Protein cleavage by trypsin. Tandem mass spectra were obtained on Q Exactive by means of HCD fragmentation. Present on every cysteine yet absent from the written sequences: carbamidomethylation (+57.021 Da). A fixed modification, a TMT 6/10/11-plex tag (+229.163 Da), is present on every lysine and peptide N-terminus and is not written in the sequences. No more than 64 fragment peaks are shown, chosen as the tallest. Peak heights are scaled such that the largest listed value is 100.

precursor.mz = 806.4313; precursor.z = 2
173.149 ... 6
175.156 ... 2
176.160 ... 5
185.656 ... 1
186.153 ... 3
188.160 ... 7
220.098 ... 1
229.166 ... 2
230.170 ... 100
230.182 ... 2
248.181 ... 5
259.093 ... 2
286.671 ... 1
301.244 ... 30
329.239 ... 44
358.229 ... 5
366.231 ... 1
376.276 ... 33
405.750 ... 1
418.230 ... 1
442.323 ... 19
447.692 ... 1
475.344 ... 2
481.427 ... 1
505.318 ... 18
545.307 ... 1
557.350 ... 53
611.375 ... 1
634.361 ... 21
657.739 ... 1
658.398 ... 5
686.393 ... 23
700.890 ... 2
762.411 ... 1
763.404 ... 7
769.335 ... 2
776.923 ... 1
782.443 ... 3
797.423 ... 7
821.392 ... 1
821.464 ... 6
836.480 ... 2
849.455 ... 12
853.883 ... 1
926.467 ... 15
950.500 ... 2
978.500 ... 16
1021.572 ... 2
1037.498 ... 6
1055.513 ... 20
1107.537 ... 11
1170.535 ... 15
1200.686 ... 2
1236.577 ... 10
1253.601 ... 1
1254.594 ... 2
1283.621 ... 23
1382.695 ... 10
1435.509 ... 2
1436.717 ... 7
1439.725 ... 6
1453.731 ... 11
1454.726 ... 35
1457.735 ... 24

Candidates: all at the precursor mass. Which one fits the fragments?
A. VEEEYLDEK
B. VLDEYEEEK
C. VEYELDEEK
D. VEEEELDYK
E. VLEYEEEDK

Answer: B (VLDEYEEEK). Matching b and y ions: 6 for A, 16 for B, 8 for C, 4 for D and 6 for E.

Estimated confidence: 99%
Annotation: {"230.170": "cleaved tag", "259.093": "internal EE", "301.244": "a1+", "329.239": "b1+", "376.276": "y1+", "442.323": "b2+", "505.318": "y2+", "557.350": "b3+", "634.361": "y3+", "658.398": "a4+", "686.393": "b4+", "763.404": "y4+", "797.423": "precursor-H2O++", "821.464": "a5+", "849.455": "b5+", "926.467": "y5+", "950.500": "a6+", "978.500": "b6+", "1037.498": "y6-H2O+", "1055.513": "y6+", "1107.537": "b7+", "1170.535": "y7+", "1236.577": "b8+", "1283.621": "y8+"}